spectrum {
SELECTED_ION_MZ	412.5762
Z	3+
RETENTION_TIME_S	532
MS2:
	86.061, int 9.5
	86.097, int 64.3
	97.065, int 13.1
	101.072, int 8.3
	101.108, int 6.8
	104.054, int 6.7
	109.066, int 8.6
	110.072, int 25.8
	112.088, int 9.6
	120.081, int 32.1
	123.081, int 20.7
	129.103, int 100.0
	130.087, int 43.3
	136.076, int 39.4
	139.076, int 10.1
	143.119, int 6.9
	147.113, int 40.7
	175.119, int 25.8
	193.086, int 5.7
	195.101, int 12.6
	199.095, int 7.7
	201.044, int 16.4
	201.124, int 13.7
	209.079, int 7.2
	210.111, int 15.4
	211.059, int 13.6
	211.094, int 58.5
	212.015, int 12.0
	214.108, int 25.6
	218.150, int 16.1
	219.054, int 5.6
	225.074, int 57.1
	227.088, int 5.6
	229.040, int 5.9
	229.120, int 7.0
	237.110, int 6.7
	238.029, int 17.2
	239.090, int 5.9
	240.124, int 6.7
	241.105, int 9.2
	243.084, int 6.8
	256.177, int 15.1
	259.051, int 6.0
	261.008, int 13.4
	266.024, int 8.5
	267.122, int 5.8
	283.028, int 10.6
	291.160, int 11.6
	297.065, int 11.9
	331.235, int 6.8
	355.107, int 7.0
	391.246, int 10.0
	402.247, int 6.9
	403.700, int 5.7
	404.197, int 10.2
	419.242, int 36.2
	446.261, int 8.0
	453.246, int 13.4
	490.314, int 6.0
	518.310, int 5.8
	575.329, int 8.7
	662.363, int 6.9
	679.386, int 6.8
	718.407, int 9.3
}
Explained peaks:
* 147.113 = y1 +K
* 218.150 = y2 +A
* 331.235 = y3 +I
* 446.261 = y4 +D
* 718.407 = y7 +GSK
* 256.177 = b2 +RV
* 419.242 = b3 +Y
* 518.310 = b4 +V
* 575.329 = b5 +G
* 662.363 = b6 +S
* 453.246 = b8++ +KD
* 129.103 = y1-H2O
* 130.087 = y1-NH3
* 201.124 = y2-NH3
* 391.246 = a3
* 490.314 = a4
* 86.097 = Imm-L/I
* 101.108 = Imm-K
* 112.088 = Imm-R-NH3
* 136.076 = Imm-Y
Peptide: RVYVGSKDIAK (prob. 99%)
Mass error: +2.7 ppm
Taxon: Nitrospira moscoviensis
Neutral mass: 1234.707 Da

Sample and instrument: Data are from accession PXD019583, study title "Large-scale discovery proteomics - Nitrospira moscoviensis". The sample was taken from Nitrospira moscoviensis. Conditions of this sample: strain: M-1; genome: NZ_CP011801.1; material: cells; medium: NOB mineral salts medium with nitrite; setting: membrane bioreactor, steady state; extract: membrane protein fraction (DDM solubilised). Cleaved with trypsin. Recorded on Q Exactive.